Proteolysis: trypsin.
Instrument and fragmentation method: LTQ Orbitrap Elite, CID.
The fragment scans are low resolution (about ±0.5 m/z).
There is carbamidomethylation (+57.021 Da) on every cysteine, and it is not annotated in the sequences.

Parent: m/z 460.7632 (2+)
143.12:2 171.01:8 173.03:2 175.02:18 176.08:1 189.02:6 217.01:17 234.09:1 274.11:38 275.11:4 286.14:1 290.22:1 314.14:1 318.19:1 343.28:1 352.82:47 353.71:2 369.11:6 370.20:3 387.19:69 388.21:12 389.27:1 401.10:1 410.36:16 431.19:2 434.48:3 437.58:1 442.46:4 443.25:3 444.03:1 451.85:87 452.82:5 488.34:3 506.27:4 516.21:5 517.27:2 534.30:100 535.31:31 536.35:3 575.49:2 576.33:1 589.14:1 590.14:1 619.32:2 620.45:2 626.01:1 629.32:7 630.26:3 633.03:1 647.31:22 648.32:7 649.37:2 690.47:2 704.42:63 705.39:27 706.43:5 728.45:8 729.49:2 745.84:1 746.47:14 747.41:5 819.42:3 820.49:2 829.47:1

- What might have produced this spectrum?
  1. TDK(ac)FIVR, 0.99

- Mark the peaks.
  175.02,y1
189.02,a2
217.01,b2
274.11,y2
352.82,y5²⁺
369.11,b3-H2O
387.19,b3 or y3
410.36,y6²⁺
451.85,precursor-H2O²⁺
506.27,a4
516.21,b4-H2O
534.30,y4
535.31,y4 isotope
629.32,b5-H2O
647.31,b5
648.32,b5 isotope
704.42,y5
705.39,y5 isotope
728.45,b6-H2O
746.47,b6
747.41,b6 isotope
819.42,y6
820.49,y6 isotope